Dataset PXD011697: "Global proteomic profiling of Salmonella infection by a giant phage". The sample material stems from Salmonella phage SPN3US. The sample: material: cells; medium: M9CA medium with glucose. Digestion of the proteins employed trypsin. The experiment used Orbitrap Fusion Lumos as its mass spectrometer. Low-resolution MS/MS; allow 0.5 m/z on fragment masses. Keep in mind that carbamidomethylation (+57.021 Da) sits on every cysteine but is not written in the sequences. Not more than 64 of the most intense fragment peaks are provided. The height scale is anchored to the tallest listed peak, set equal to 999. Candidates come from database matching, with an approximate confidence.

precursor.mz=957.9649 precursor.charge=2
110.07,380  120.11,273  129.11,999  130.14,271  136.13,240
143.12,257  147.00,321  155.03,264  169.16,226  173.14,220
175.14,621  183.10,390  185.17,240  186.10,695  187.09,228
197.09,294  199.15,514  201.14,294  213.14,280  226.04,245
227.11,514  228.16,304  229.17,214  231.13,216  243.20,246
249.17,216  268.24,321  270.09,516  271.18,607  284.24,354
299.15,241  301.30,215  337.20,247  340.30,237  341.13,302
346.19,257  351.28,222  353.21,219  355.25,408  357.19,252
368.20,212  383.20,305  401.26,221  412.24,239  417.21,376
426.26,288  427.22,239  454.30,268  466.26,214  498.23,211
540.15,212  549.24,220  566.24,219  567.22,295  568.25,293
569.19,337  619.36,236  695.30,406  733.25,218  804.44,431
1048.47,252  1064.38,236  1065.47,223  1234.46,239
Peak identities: {"147.00": "y1 +K", "346.19": "y4 +GAA", "417.21": "y5 +A", "619.36": "y7 +SD", "733.25": "y8 +N", "804.44": "y9 +A", "1048.47": "y11 +ML", "1234.46": "y13 +AD", "129.11": "b2 +GA", "186.10": "b3 +G", "299.15": "b4 +L", "568.25": "b7 +PDG", "201.14": "y2-NH3", "368.20": "a5", "271.18": "y3-H2O or a4"}
Peptide call: GAGLPDGLADMLANSDAGAAK (confidence 99%)
Monoisotopic mass: 1913.9153 Da; Mass error: -0.0 ppm; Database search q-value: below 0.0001; Observed mass: 1913.915 Da; Stretches of unproven order: G1-A2, P5-G7, A9-D10, M11-L12, S15-D16, G18-A20